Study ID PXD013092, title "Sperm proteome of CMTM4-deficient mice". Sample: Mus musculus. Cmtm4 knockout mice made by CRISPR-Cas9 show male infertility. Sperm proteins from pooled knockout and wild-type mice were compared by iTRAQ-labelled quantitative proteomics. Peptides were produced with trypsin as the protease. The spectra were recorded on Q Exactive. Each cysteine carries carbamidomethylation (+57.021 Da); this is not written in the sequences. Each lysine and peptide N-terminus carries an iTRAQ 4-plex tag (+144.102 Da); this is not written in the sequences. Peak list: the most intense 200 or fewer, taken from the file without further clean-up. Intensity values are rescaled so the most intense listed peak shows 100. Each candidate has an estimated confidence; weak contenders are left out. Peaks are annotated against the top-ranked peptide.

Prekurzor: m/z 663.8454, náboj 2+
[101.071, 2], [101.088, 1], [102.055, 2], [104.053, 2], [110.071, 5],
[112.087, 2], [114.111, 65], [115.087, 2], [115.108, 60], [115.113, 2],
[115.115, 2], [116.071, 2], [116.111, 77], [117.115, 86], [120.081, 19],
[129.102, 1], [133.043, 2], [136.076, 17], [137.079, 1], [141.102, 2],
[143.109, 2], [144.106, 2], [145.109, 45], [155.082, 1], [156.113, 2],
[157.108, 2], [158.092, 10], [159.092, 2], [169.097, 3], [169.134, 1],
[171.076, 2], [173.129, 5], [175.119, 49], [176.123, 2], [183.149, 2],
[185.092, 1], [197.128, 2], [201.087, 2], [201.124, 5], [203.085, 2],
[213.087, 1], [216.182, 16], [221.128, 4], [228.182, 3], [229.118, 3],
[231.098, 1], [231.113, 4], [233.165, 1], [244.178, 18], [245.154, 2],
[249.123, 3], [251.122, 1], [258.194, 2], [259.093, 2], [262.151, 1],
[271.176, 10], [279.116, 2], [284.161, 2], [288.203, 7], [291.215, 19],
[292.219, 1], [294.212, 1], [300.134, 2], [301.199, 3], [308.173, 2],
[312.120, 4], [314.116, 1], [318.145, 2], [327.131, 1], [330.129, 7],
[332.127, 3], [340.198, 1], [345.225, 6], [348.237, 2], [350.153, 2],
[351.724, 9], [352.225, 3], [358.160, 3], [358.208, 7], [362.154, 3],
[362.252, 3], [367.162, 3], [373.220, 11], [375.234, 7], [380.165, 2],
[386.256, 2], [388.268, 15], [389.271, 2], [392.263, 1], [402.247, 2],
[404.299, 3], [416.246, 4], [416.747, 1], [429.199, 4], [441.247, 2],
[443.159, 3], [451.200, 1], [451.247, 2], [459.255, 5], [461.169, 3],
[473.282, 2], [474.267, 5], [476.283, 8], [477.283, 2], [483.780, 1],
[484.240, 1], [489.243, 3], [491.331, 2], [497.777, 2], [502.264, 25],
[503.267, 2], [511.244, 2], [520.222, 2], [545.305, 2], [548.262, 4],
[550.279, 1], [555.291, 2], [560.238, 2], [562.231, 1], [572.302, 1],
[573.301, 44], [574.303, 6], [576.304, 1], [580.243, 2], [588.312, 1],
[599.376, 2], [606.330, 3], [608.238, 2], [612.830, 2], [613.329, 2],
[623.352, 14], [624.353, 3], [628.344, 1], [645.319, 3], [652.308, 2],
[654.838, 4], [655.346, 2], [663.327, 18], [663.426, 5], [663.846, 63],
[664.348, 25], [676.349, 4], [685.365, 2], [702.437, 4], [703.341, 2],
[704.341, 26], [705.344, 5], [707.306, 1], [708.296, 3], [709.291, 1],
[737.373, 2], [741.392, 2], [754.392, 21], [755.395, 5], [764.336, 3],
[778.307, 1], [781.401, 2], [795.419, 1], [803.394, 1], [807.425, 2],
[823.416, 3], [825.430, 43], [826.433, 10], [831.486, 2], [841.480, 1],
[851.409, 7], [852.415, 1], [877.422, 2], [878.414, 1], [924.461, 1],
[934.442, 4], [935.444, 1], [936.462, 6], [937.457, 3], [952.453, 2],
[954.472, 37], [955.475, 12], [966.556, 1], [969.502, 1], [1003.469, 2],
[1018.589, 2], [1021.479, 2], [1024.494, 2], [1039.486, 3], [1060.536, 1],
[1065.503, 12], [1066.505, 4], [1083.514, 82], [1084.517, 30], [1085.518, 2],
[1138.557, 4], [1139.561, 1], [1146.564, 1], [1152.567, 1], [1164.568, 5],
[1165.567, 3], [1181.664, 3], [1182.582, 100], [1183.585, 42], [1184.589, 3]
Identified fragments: 175.119: y1, 288.203: y2, 375.234: y3, 476.283: y4, 623.352: y5, 754.392: y6, 825.430: y7, 954.472: y8, 1083.514: y9, 244.178: b1, 373.220: b2, 502.264: b3, 573.301: b4, 704.341: b5, 851.409: b6, 952.453: b7, 1039.486: b8, 1152.567: b9, 157.108: y1-H2O, 158.092: y1-NH3, 271.176: y2-NH3, 358.208: y3-NH3, 459.255: y4-NH3, 606.330: y5-NH3, 807.425: y7-H2O, 936.462: y8-H2O, 1065.503: y9-H2O, 555.291: b4-H2O, 934.442: b7-H2O, 1021.479: b8-H2O, 216.182: a1, 345.225: a2, 474.267: a3, 545.305: a4, 676.349: a5, 823.416: a6, 924.461: a7, 654.838: p-H2O^2, 663.846: p^2, 173.129: internal SL-CO, 201.087: internal EA, 201.124: internal SL, 203.085: internal AM, 221.128: internal FT-CO, 231.098: internal EE-CO, 231.113: internal FT-H2O, 249.123: internal FT, 251.122: internal MF-CO, 259.093: internal EE, 279.116: internal MF, 312.120: internal EEA-H2O, 314.116: internal EAM-H2O, 330.129: internal EEA, 332.127: internal EAM, 350.153: internal AMF, 362.154: internal MFT-H2O, 380.165: internal MFT, 451.200: internal AMFT, 461.169: internal EEAM, 102.055: imm. E, 104.053: imm. M, 112.087: imm. R-NH3, 120.081: imm. F, 145.109: tag ion, 114.111: reporter, 115.108: reporter, 115.113: reporter, 115.115: reporter, 116.111: reporter, 117.115: reporter, 176.123: y1 iso1, 477.283: y4 iso1, 503.267: b3 iso1, 574.303: b4 iso1, 624.353: y5 iso1, 664.348: p^2 iso1, 705.344: b5 iso1, 755.395: y6 iso1, 826.433: y7 iso1, 852.415: b6 iso1, 935.444: b7-H2O iso1, 937.457: y8-H2O iso1, 955.475: y8 iso1, 1066.505: y9-H2O iso1, 1084.517: y9 iso1, 1085.518: y9 iso2
Match: VEEAMFTSLR (very strong)
PTMs: only the fixed ones
Monoisotopic mass: 1325.6771 Da
Error: -0.7 ppm
Bonds covered: 9 of 9
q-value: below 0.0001
Protein match: Dynein, axonemal, heavy chain 6 (Dnah6, E9Q0B6)
Protein's organism: Mus musculus
Neutral mass: 1325.676 Da